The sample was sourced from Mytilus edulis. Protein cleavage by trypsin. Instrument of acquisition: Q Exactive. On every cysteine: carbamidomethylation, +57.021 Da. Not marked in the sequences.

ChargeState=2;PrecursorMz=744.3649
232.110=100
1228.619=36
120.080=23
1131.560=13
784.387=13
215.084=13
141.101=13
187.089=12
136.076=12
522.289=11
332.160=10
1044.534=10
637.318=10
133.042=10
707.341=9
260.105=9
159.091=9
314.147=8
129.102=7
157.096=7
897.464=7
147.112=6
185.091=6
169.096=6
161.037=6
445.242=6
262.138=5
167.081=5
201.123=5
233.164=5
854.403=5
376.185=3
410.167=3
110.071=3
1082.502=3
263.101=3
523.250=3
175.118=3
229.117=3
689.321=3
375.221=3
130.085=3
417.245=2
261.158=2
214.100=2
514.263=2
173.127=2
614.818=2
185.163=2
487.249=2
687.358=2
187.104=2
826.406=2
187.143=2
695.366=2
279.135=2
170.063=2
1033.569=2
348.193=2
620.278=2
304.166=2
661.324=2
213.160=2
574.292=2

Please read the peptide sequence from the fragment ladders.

The 2+ precursor ion, m/z 744.3649, has neutral mass 1486.715 Da.

y series | from C-terminus | start H2O + H+ (19.018):
y1 147.112: +128.094 = K
y2 262.138: +115.026 = D
y3 375.221: +113.083 = L/I
y4 522.289: +147.068 = F
y5 637.318: +115.029 = D
y6 784.387: +147.069 = F
y7 897.464: +113.077 = L/I
y8 1044.534: +147.070 = F
y9 1131.560: +87.026 = S
y10 1228.619: +97.059 = P
From the last y ion up to MH+: 259.10 = a gap, perhaps C(+57.02) + V, or M + Q

The steps fix <gap 259.10>PSFLFDFLDK, where a mass stands for residues that they leave open. L stands for leucine or isoleucine, which have the same mass.

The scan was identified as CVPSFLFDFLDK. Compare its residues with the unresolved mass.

C[+57.0215]V accounts for the 259.10 gap (calc. 259.099).
Its calculated mass is 1486.717 Da, and the precursor gives 1486.715.

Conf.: almost certain
Fragment matches: 147.112 = y1+ +K, 262.138 = y2+ +D, 375.221 = y3+ +L, 522.289 = y4+ +F, 637.318 = y5+ +D, 784.387 = y6+ +F, 897.464 = y7+ +L, 1044.534 = y8+ +F, 1131.560 = y9+ +S, 1228.619 = y10+ +P, 614.818 = y10++, 260.105 = b2+ +CV, 129.102 = y1-H2O+, 130.085 = y1-NH3+, 514.263 = y8-NH3++, 133.042 = a1+, 232.110 = a2+, 157.096 = int(PS-CO), 167.081 = int(PS-H2O), 185.091 = int(PS), 201.123 = int(LD-CO), 229.117 = int(LD), 233.164 = int(FL-CO), 261.158 = int(FL), 263.101 = int(FD), 314.147 = int(PSF-H2O), 332.160 = int(PSF), 348.193 = int(SFL), 376.185 = int(LFD), 410.167 = int(FDF), 445.242 = int(PSFL), 523.250 = int(FLFD), 707.341 = int(PSFLFD), 120.080 = imm. F